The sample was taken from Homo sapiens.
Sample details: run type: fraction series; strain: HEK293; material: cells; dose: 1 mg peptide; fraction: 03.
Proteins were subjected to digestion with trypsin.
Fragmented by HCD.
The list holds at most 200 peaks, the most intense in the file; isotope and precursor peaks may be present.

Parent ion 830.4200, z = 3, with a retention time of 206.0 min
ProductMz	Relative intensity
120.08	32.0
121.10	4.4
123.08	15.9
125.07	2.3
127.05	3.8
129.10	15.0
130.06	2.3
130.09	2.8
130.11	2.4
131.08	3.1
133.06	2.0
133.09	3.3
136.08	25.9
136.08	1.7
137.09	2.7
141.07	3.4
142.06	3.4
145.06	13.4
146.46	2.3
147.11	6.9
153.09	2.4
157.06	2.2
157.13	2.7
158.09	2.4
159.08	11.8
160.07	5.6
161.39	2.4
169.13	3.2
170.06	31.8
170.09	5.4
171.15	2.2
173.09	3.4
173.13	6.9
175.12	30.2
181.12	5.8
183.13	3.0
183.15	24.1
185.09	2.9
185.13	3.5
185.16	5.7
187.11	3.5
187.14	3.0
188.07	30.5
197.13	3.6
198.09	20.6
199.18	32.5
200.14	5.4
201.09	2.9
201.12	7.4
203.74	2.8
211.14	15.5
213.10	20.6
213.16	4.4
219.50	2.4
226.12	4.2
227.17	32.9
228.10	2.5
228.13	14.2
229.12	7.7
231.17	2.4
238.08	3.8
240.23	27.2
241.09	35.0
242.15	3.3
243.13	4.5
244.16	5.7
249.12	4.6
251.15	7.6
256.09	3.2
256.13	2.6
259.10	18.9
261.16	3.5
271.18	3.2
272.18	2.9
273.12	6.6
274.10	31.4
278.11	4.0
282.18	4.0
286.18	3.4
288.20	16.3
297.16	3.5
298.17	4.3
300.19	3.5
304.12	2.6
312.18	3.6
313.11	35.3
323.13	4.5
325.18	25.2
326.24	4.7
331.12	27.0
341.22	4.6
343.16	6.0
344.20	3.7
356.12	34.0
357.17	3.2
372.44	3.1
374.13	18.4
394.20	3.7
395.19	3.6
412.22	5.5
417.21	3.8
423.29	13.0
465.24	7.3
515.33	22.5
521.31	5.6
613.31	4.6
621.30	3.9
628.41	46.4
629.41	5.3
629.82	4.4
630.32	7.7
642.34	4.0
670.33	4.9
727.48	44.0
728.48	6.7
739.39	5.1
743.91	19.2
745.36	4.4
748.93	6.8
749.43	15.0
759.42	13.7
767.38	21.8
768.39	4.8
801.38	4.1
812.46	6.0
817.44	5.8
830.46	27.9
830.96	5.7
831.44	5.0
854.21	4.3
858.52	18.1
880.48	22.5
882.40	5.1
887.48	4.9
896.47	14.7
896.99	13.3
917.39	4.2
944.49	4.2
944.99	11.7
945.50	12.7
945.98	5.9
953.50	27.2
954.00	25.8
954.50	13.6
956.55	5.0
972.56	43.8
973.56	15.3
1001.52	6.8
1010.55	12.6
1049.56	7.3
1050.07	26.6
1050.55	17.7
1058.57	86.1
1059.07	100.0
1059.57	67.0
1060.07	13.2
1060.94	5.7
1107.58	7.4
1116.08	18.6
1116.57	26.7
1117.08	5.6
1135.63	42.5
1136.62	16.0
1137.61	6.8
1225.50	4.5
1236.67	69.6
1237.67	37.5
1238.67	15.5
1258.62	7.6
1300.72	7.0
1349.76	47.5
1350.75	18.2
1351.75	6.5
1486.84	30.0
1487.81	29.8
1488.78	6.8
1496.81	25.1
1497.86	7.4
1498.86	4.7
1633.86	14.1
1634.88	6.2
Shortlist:
#1 [+43.0058]-GSADPLNSAFHLTYNMVLNLLR: 99%
Modifications: carbamylation on the N-terminus
Molecular formula: C110H173N31O33S
Monoisotopic mass: 2488.2533 Da
Error: -6.1 ppm
Share of listed intensity explained: 64%
From protein: Exosome RNA helicase MTR4 (MTREX, P42285)
Protein positions: 554-575
Observed mass: 2488.238 Da
Interpreted peaks:
ion	m/z
y18++ M+1	1059.07
y18++	1058.57
y10	1236.67
y18++ M+2	1059.57
y11	1349.76
y5	628.41
y6	727.48
y8	972.56
y9	1135.63
y10 M+1	1237.67
b3-H2O	241.09
b4-H2O	356.12
internal LL	227.17
internal LL-CO	199.18
imm. F	120.08
b2-H2O	170.06
internal SAD	274.10
b2	188.07
y1	175.12
y16++	953.50
y19++ M+1	1116.57
imm. Y	136.08
y16++ M+1	954.00
internal PLN	325.18
internal PL-CO	183.15
y4	515.33
y12++	743.91
b3	259.10
y19++	1116.08
b4	374.13
y11 M+1	1350.75
y7	858.52
y2	288.20
y9 M+1	1136.62
internal PL	211.14
y10 M+2	1238.67
y8 M+1	973.56
y15++	896.47
internal LN	228.13
y13	1633.86
y16++ M+2	954.50
y18++ M+3	1060.07
internal SA	159.08
y16-NH3++	944.99
internal PLNSAF	630.32
internal HL	251.15
y19-NH3++	1107.58
y18-H2O++	1049.56
y17-NH3++	1001.52
internal NSA	273.12
y11 M+2	1351.75
y13 M+1	1634.88
y13++	817.44
internal VL-CO	185.16
y19++ M+2	1117.08
a2	160.07
internal PLNS	412.22
internal LN-CO	200.14
y5 M+1	629.41
y15-H2O++	887.48
internal LNL	341.22
internal VL	213.16
y16-H2O++	944.49
internal YN	278.11
internal MVL	344.20
internal SA-H2O	141.07
internal SAD-H2O	256.09
y2-NH3	271.18
internal SA-CO	131.08
y1-NH3	158.09